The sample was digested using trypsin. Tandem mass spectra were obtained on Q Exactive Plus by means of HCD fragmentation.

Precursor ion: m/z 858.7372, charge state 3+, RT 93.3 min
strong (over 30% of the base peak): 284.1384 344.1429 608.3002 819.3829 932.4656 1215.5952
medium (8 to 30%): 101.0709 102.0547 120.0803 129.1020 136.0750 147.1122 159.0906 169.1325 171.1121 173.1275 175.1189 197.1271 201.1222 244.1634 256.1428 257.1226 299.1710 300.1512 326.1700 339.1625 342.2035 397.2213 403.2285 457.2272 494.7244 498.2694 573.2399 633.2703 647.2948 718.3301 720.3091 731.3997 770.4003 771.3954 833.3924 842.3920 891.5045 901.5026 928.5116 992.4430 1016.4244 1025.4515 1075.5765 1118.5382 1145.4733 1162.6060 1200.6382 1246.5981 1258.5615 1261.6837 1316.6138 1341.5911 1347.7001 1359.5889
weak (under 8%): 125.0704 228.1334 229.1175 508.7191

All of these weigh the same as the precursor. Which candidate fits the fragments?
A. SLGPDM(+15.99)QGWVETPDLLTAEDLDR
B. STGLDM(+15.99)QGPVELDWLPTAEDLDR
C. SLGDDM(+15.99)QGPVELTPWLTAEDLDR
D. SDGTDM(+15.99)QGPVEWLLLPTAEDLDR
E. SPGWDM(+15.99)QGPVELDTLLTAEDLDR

Option C, SLGDDM(+15.99)QGPVELTPWLTAEDLDR.

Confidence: confident, 99%
Labelled peaks: 101.0709 [immonium Q]; 102.0547 [immonium E]; 159.0906 [immonium W]; 169.1325 [internal PV-CO]; 171.1121 [internal LG]; 173.1275 [a2]; 175.1189 [y1]; 197.1271 [internal PV]; 201.1222 [b2]; 229.1175 [internal VE]; 256.1428 [internal PW-CO]; 284.1384 [internal PW]; 326.1700 [internal PVE]; 342.2035 [internal VEL]; 344.1429 [internal DLD]; 397.2213 [internal PWL]; 403.2285 [y3]; 498.2694 [internal LTPW]; 608.3002 [y10++]; 647.2948 [y5]; 718.3301 [y6]; 819.3829 [y7]; 932.4656 [y8]; 1016.4244 [b10]; 1118.5382 [y9]; 1145.4733 [b11]; 1215.5952 [y10]; 1258.5615 [b12]; 1341.5911 [b13-H2O]; 1359.5889 [b13]